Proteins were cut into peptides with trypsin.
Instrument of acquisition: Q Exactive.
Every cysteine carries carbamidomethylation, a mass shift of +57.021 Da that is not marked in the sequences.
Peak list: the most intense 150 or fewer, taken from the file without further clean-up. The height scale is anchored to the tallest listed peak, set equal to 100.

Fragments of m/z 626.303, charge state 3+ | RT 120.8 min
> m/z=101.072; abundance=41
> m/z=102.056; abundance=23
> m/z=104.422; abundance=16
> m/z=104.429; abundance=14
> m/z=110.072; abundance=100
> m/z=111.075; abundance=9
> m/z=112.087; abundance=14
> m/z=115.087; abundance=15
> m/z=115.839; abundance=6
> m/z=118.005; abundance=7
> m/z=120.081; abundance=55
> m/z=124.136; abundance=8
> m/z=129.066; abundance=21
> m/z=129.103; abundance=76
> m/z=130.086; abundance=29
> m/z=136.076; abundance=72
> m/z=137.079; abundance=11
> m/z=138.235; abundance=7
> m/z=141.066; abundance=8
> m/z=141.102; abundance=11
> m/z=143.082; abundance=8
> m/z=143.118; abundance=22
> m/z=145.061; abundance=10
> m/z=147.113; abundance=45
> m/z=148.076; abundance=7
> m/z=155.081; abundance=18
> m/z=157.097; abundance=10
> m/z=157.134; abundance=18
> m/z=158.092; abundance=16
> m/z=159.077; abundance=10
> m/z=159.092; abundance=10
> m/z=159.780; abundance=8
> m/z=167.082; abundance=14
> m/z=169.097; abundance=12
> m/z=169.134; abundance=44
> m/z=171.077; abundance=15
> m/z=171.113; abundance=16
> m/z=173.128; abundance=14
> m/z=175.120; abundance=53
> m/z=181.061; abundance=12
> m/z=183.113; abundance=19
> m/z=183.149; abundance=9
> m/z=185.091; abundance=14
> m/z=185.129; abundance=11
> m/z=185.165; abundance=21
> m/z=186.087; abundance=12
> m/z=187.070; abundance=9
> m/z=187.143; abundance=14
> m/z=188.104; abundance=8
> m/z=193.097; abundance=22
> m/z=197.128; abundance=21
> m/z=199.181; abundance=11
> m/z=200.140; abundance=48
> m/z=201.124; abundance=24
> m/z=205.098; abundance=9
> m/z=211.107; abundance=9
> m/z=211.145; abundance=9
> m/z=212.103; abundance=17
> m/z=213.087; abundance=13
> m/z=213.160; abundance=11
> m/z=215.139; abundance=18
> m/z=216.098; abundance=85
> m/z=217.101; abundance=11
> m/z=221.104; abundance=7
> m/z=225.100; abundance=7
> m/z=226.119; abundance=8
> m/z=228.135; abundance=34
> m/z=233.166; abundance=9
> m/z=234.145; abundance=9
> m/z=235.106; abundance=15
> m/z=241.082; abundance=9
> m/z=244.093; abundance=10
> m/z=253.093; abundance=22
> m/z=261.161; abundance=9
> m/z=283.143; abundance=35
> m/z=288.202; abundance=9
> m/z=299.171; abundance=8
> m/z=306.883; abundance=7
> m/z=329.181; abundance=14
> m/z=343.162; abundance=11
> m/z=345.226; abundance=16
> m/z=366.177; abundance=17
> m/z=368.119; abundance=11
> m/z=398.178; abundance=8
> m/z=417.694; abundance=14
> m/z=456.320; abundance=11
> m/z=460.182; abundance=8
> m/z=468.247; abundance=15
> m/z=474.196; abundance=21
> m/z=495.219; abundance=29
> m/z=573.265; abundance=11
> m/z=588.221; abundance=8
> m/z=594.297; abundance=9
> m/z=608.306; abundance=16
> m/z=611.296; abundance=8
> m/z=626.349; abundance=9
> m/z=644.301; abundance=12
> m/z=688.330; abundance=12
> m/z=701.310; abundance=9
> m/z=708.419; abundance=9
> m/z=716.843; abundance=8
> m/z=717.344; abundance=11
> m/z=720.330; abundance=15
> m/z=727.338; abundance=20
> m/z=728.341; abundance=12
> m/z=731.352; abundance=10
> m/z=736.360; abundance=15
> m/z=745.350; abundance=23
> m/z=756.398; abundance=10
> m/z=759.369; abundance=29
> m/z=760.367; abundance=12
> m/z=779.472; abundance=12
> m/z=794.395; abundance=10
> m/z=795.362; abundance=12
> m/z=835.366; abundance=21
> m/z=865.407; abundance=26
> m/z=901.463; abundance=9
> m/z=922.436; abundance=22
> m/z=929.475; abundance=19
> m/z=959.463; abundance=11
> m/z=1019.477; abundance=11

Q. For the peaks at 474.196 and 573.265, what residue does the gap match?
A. The gap equals 99.069 and corresponds to valine (V), which has a residue mass of 99.068.

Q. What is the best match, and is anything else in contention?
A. SRDDVATLAIDHDFSSK 99%

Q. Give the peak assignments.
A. Imm-H = 110.072 | Imm-H isotope = 111.075 | Imm-R-17 = 112.087 | Imm-F = 120.081 | y_1-18 = 129.103 | y_1-17 = 130.086 | y_1 = 147.113 | y_2 = 234.145 | internal IDH = 366.177 | internal DHD = 368.119 | y_4 = 468.247 | b_4 = 474.196 | b_5 = 573.265 | y_11-18(2+) = 608.306 | b_6 = 644.301 | y_6 = 720.330 | b_7-18 = 727.338 | b_7-18 isotope = 728.341 | b_7 = 745.350 | y_7 = 835.366 | b_9 = 929.475 | y_9 = 1019.477

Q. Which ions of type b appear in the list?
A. b4, b5, b6, b7 and b9.

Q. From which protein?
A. TonB-dependent receptor bfrD (L490_3605, A0ABR4RKP3), residues 301 to 317.

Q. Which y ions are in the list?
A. y1, y2, y4, y6, y7 and y9.